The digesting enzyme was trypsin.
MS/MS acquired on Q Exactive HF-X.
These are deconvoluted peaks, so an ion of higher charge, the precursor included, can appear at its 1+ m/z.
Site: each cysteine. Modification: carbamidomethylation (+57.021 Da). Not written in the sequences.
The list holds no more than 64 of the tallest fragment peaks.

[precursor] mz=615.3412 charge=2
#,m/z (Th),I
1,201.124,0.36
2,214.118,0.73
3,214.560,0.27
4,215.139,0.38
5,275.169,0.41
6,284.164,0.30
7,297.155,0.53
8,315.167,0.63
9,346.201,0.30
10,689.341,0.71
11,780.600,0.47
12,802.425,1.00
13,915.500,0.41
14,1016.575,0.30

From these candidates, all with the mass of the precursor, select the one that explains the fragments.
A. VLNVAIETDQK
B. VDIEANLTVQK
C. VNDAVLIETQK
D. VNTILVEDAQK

VNTILVEDAQK, candidate D.

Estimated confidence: 99%
Identified fragments: 214.118 -> b2, 215.139 -> int(TI), 275.169 -> y2, 297.155 -> b3-H2O, 315.167 -> b3, 346.201 -> y3, 689.341 -> y6, 802.425 -> y7, 915.500 -> y8, 1016.575 -> y9